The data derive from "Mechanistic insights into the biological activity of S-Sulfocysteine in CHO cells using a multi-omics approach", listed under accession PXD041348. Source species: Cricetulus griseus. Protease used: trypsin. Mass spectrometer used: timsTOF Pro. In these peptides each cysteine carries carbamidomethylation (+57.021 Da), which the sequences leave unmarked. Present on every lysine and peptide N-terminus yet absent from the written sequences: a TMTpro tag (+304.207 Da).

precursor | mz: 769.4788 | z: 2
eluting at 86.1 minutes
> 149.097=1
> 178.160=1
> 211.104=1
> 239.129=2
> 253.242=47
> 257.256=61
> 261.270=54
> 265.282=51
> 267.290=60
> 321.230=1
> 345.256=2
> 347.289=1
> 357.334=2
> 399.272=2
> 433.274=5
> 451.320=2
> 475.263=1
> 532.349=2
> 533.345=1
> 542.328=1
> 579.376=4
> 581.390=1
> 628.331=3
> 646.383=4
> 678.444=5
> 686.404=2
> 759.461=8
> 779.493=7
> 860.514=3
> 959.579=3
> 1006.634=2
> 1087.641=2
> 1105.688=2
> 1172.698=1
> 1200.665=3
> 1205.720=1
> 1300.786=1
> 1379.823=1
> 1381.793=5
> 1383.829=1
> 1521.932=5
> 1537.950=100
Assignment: QVNITVQK, probability 90%
Matched intensity: 32%
Backbone bonds with an ion: 7 of 7
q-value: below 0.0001
Neutral mass: 1536.943 Da
Assignments:
b1	433.274
y1	451.320
b2	532.349
y2	579.376
b3	646.383
y3	678.444
b4	759.461
y4	779.493
b5	860.514
b6	959.579
y6	1006.634
b7	1087.641
y7	1105.688
prec	1537.950